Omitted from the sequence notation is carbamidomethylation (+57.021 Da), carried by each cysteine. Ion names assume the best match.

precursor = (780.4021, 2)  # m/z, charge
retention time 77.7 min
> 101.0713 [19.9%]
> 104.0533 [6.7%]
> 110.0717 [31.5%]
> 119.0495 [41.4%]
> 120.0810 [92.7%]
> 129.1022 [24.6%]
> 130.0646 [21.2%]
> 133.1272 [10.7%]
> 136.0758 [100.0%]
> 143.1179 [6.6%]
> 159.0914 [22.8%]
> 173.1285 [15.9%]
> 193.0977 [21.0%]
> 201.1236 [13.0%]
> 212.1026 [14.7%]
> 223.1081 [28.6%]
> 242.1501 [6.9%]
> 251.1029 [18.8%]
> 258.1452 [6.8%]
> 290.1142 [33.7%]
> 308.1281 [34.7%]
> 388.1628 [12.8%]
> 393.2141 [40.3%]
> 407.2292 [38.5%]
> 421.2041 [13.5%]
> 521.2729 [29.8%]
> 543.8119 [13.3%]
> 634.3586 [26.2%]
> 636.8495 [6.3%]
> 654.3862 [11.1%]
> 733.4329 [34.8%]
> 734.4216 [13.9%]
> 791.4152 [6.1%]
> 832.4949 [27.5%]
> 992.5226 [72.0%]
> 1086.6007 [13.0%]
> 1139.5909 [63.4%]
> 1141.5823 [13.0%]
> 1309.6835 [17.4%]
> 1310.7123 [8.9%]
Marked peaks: 407.2292 y3, 521.2729 y4, 634.3586 y5, 733.4329 y6, 832.4949 y7, 992.5226 y8, 1139.5909 y9, 1309.6835 y11, 251.1029 b2, 308.1281 b3, 421.2041 b4, 129.1022 y1-H2O, 290.1142 b3-H2O, 223.1081 a2, 393.2141 a4, 212.1026 int NP, 258.1452 int SGL, 120.0810 F immonium, 136.0758 Y immonium
Top candidate: YSGLFCVVINPYK
How sure: confident, 99%
Chemical formula: C74H110N16O19S
Explained intensity: 69%
Precursor neutral mass: 1558.790 Da
Order not fixed by the main ion series: Y1-S2, P11-K13

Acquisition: The sample was sourced from Homo sapiens. Experimental condition: strain: Jurkat; extract: K-GG peptide immunoprecipitation; method: SILAC triple labelling (light/medium/heavy), basic reversed-phase fractionation; fraction: basic reversed-phase fraction 2. Ions fragmented via HCD.